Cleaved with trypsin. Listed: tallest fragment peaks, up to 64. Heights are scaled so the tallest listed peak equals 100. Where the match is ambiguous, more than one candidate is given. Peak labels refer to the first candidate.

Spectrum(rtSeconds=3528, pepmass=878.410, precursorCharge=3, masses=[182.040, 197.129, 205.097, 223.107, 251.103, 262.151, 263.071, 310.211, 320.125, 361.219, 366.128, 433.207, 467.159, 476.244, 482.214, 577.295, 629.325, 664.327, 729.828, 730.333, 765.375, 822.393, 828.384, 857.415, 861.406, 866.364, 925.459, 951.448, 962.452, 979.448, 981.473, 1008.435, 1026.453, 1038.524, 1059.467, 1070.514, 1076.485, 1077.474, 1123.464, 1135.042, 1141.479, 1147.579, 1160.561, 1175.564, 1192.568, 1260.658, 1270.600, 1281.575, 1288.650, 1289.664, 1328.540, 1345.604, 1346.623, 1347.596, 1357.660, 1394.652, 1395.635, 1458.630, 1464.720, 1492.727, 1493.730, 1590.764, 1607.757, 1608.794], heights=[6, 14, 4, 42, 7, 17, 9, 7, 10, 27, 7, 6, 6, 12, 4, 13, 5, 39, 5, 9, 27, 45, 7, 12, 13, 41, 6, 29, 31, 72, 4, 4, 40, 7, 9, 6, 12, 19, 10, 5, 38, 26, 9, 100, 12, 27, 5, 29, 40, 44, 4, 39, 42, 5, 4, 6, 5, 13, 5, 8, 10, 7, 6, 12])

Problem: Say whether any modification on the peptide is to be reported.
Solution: Yes, namely oxidation on M15.

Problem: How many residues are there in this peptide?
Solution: 24 amino acid residues.

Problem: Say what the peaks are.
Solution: 262.15 y(2), 361.22 y(3), 476.24 y(4), 577.30 y(5), 664.33 y(6), 765.38 y(7), 822.39 y(8), 1026.45 y(10), 1141.48 y(11), 1458.63 y(14), 729.83 y(14)(2+), 251.10 b(2), 366.13 b(3), 866.36 b(7), 979.45 b(8), 1076.49 b(9), 1175.56 b(10), 1288.65 b(11), 1492.73 b(13), 1607.76 b(14), 861.41 y(9)-18, 962.45 y(10)-64, 1008.44 y(10)-18, 1077.47 y(11)-64, 1123.46 y(11)-18, 1281.58 y(13)-64, 1328.54 y(13)-17, 1394.65 y(14)-64, 1059.47 b(9)-17, 1590.76 b(14)-17, 223.11 a(2), 951.45 a(8), 1147.58 a(10), 1260.66 a(11), 197.13 internal PV, 205.10 internal GF, 263.07 internal DM[+15.9949], 310.21 internal IPV, 320.13 internal GFD, 433.21 internal IGFD, 467.16 internal GFDM[+15.9949], 629.33 internal PVIGFD, 1289.66 b(11) isotope, 1493.73 b(13) isotope

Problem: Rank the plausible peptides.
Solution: SYDENTRIPVIGFDM[+15.9949]GGTSTDVSR
Certainty: confident, 98%
Other contenders: nothing close

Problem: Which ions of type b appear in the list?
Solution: b2, b3, b7, b8, b9, b10, b11, b13 and b14.